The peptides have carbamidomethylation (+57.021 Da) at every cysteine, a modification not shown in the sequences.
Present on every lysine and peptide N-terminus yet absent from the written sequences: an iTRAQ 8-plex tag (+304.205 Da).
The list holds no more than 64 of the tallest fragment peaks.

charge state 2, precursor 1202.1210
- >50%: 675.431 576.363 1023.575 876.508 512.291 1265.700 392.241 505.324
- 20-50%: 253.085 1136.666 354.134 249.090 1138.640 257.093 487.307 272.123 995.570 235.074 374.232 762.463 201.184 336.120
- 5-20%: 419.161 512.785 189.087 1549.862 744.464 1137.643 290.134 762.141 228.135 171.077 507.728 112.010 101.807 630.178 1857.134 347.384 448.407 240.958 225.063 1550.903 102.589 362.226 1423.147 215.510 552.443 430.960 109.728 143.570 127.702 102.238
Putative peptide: SIAVSNFLELGNLAGASTTM(ox)S
Conf.: 99%
Modifications: oxidation on M20
Theoretical neutral mass: 2402.2306 Da
Precursor mass error: -1.3 ppm
Matched intensity: 60%
Cleavages seen: 12 of 20
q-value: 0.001
Protein match: Immune mapped protein 2 N-terminal domain-containing protein (PTTT1_LOCUS31481, A0A8J9S891)
Residues: 167-187
Organism: Phaeodactylum tricornutum
Observed mass: 2402.227 Da
Residues the ladder does not order: L10-N12, L13-T18, M20-S21
Fragment assignments:
y2-CH4SO	189.087
int. NL	228.135
y2-H2O	235.074
int. TM(ox)	249.090
y2	253.085
y3-CH4SO	290.134
y3-H2O	336.120
y3	354.134
b1	392.241
b2	505.324
b3	576.363
b4	675.431
b5	762.463
b6	876.508
b7	1023.575
b8	1136.666
b9	1265.700
b12	1549.862

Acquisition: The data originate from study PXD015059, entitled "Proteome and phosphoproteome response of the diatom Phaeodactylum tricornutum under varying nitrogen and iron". Source organism: Phaeodactylum tricornutum. Experimental condition: material: cells. The protease here was trypsin. Tandem mass spectra were obtained on LTQ Orbitrap Velos.